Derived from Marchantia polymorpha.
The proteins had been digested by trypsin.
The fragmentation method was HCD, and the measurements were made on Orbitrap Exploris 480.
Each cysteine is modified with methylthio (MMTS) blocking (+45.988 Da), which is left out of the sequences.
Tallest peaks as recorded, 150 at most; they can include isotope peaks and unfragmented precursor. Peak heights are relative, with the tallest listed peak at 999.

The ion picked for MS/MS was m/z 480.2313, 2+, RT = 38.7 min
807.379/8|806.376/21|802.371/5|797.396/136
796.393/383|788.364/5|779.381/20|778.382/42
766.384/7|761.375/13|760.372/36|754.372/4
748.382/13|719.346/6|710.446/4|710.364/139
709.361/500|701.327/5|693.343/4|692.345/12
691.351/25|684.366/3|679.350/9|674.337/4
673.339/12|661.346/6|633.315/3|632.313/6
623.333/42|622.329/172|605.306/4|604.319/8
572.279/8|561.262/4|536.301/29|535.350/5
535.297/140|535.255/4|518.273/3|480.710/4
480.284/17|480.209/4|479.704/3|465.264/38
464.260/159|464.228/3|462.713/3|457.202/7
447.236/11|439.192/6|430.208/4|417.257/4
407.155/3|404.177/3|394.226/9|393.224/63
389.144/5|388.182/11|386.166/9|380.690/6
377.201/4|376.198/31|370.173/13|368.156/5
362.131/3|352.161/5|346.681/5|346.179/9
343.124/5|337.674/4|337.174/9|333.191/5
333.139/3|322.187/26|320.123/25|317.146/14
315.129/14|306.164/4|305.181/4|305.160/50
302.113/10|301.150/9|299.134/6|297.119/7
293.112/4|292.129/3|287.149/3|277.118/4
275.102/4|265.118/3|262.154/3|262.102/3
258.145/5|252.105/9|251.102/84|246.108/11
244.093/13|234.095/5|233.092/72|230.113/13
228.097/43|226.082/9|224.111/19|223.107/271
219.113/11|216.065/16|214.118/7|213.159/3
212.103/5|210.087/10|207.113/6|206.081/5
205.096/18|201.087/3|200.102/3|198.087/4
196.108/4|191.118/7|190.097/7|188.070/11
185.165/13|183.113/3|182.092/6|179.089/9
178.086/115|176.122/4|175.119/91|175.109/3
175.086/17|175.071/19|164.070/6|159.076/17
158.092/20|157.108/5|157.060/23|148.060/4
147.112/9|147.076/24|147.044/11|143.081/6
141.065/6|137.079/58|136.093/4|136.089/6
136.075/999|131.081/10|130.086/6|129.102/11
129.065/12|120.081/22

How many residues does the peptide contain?
Residues: 9.

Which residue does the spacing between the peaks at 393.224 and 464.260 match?
The spacing of 71.036 matches alanine (A), whose residue mass is 71.037.

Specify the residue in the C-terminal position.
Residue: arginine (R).

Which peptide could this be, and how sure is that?
- YSSSAAAFR	0.99

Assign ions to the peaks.
y1 175.119
y2 322.187
y3 393.224
y4 464.260
y5 535.297
y6 622.329
y7 709.361
y8 796.393
b2 251.102
y1-H2O 157.108
y1-NH3 158.092
y2-NH3 305.160
y3-NH3 376.198
y4-NH3 447.236
y5-NH3 518.273
y6-H2O 604.319
y6-NH3 605.306
y7-H2O 691.351
y7-H2O++ 346.179
y8-H2O 778.382
b2-H2O 233.092
b3-H2O 320.123
b4-H2O 407.155
a2 223.107
internal-SA-CO 131.081
internal-SA-H2O 141.065
internal-AA 143.081
internal-SS-CO 147.076
internal-SS-H2O 157.060
internal-SA 159.076
internal-SS 175.071
internal-AF-CO 191.118
internal-SAA-H2O 212.103
internal-AAA 214.118
internal-AF 219.113
internal-SSA-H2O 228.097
internal-SAA 230.113
internal-SSS-H2O 244.093
internal-SSA 246.108
internal-SSS 262.102
internal-SAAA 301.150
internal-SSAA 317.146
internal-SSSA 333.139
imm(F) 120.081
imm(Y) 136.075
imm(Y) iso1 137.079
y1 iso1 176.122
a2 iso1 224.111
b2-H2O iso1 234.095
b2 iso1 252.105
y2-NH3 iso1 306.164
y7-H2O++ iso1 346.681
y3-NH3 iso1 377.201
y3 iso1 394.226
y4 iso1 465.264
y5 iso1 536.301
y6 iso1 623.333
y7 iso1 710.364
y8-H2O iso1 779.381
y8 iso1 797.396

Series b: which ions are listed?
b2.

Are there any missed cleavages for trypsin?
No.

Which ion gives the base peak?
m/z 136.075 is due to imm(Y), that is, the immonium ion of tyrosine.

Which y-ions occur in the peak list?
y1, y2, y3, y4, y5, y6, y7 and y8.